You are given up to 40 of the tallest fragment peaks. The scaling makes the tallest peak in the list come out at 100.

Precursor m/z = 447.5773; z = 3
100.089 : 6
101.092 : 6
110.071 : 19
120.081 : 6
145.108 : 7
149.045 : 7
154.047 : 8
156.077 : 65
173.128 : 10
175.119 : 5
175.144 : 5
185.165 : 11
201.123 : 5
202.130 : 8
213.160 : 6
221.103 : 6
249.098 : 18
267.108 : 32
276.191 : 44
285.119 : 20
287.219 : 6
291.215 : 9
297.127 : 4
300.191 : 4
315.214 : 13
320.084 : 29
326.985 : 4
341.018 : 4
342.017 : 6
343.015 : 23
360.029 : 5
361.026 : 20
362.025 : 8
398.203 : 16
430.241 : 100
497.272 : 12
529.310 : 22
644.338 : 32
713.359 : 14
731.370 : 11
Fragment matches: 110.071 imm(H) | 145.108 intact tag | 156.077 y1 | 173.128 int(SL-CO) | 185.165 int(LV-CO) | 201.123 int(SL) | 202.130 b1 | 213.160 int(LV) | 267.108 y2-H2O | 285.119 y2 | 287.219 a2 | 300.191 int(SLV) | 315.214 b2 | 398.203 y3 | 430.241 b3 | 497.272 y4 | 529.310 b4 | 644.338 b5 | 713.359 b6-H2O | 731.370 b6
First choice: [iTRAQ4plex]-GLDVDSLVIEH - very high, 99%
Elemental formula: C56[13C]3H97N14[15N]O20
Calculated monoisotopic mass: 1339.7105 Da
Mass error: -0.3 ppm
Explained intensity: 65%
Bond coverage: 10 of 10
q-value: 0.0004
Source protein: Large ribosomal subunit protein uL22 (Rpl17, Q9CPR4)
Protein's organism: Mus musculus
Observed mass: 1339.710 Da
Specificity: one end was not made by the enzyme
Stretches of unproven order: none

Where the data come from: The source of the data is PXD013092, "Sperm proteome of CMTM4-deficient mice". The sample originates from Mus musculus. Enzymatic digestion was performed using trypsin. Spectra were acquired on Q Exactive.